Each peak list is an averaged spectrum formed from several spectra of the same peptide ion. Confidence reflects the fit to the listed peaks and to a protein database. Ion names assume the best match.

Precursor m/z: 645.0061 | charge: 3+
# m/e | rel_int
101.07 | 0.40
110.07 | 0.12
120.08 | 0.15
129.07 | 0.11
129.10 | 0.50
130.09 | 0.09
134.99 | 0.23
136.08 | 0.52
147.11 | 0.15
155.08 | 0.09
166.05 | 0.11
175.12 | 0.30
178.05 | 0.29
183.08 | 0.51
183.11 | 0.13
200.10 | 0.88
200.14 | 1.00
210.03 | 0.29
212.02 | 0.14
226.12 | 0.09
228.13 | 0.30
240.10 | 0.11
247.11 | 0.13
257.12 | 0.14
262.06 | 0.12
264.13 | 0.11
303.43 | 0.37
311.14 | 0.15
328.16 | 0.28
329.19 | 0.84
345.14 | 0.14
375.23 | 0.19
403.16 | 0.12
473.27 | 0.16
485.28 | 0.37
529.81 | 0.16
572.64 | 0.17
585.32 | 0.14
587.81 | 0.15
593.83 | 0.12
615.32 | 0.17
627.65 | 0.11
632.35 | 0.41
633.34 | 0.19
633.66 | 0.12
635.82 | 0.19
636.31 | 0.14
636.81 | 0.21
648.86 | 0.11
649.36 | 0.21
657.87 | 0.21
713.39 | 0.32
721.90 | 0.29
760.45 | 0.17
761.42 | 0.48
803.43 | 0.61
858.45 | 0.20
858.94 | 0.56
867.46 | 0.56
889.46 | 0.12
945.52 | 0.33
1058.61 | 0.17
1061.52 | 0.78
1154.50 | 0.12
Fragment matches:
ion	m/z
y1 +R	175.12
y3 +PG	329.19
y5 +GV	485.28
y6 +F	632.35
y7 +K	760.45
y9 +GQ	945.52
y9++	473.27
y10 +L	1058.61
y10++	529.81
y12++ +QQ	657.87
y13++ +Q	721.90
y14++ +Y	803.43
y15++ +Q	867.46
b2 +AQ	200.10
b3 +Q	328.16
y6-NH3	615.32
y11-NH3++	585.32
y12-NH3++	649.36
y13-NH3++	713.39
y15-NH3++	858.94
b2-NH3	183.08
b3-NH3	311.14
int PG	155.08
int QQ	257.12
immonium Q	101.07
immonium F	120.08
immonium Y	136.08
Suggested sequence: AQQYQQQLGQKFGVPGR
Certainty: near certain
Close rivals: -
Modified residues: none
Elemental formula: C85H133N27O25
From protein: Endolytic peptidoglycan transglycosylase RlpA (rlpA, P10100)

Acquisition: Species of origin: Escherichia coli. Ions fragmented via HCD.